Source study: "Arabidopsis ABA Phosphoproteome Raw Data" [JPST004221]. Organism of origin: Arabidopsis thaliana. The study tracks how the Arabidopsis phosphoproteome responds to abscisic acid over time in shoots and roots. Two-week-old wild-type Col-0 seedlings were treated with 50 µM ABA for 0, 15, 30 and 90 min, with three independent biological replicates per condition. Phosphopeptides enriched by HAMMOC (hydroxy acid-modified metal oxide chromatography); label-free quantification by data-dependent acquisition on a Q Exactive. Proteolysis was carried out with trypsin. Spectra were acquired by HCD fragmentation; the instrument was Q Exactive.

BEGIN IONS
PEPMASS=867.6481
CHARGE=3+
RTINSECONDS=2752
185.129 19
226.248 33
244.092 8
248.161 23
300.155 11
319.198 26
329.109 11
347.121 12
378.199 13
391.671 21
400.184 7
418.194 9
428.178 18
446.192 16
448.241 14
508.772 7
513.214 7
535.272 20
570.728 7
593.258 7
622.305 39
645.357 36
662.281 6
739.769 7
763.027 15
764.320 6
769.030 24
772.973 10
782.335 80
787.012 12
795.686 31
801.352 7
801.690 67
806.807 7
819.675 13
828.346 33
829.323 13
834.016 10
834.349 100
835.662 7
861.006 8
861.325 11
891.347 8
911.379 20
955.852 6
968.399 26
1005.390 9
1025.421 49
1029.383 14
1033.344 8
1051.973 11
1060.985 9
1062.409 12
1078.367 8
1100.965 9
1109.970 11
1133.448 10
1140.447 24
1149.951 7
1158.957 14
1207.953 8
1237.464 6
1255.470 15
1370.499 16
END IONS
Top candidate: GSDSVFS[Phospho]GGDGGGADDDGGEC[Carbamidomethyl]SSEATK
Chance of being right: 0.99
Competing matches: none in contention
Chemical formula: C96H146N29O52PS; Theoretical neutral mass: 2599.9130 Da; Error: +3.6 ppm; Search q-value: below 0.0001
Peak annotations: GAD internal at 244.092; y2+ at 248.161; y3+ at 319.198; b4-H2O+ at 329.109; b4+ at 347.121; y7++ at 391.671; a5+ at 418.194; b5-H2O+ at 428.178; b5+ at 446.192; y4+ at 448.241; y10++ at 513.214; y5+ at 535.272; y11++ at 570.728; b6+ at 593.258; y6+ at 622.305; b7-H3PO4+ at 662.281; y7-H2O+ at 764.320; y7+ at 782.335; y17++ at 806.807; b10-H3PO4+ at 891.347; y8+ at 911.379; y21-H3PO4++ at 955.852; y9+ at 968.399; b12-H3PO4+ at 1005.390; y10+ at 1025.421; y22-H3PO4++ at 1029.383; b13-H3PO4+ at 1062.409; y22++ at 1078.367; b14-H3PO4+ at 1133.448; y11+ at 1140.447; y12-H2O+ at 1237.464; y12+ at 1255.470; y13+ at 1370.499